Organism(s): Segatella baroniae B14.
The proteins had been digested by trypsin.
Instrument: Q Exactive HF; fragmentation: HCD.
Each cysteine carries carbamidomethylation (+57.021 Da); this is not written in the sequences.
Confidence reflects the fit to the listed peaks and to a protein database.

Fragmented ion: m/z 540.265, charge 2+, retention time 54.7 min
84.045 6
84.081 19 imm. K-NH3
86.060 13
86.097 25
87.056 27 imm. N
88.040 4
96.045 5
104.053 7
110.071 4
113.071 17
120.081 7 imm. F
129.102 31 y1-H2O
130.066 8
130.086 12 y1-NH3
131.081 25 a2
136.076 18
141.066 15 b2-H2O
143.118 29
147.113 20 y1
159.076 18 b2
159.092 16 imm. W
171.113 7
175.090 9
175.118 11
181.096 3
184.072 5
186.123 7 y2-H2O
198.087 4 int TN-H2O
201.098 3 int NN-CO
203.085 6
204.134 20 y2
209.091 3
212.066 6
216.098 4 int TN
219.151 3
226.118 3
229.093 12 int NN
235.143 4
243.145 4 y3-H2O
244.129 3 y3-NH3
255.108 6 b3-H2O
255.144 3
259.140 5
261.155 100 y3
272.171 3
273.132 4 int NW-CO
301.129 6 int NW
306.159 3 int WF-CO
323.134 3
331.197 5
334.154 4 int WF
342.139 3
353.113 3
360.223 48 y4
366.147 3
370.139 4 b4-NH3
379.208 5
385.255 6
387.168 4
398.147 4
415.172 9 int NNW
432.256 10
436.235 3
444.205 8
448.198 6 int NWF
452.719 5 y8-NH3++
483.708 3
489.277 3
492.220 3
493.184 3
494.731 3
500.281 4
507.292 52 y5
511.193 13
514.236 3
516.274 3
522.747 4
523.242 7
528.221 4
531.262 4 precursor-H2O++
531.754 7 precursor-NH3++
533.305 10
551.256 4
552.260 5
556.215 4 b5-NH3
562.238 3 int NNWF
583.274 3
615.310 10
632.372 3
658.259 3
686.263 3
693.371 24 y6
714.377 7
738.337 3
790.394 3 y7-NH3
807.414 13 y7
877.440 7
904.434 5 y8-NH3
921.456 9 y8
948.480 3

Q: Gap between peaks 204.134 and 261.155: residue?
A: The spacing of 57.021 matches glycine (G), whose residue mass is 57.021.

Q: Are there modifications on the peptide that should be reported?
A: No, none.

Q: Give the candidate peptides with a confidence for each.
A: GTNNWFVGGK [very high]

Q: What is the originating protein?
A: Alpha-glucosidase (susB, D8DXY7), residues 630 to 639.

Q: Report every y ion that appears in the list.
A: y1, y2, y3, y4, y5, y6, y7 and y8.

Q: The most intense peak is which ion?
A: The annotation at m/z 261.155 is y3, which stands for the last 3 residues (GGK), charge 1+.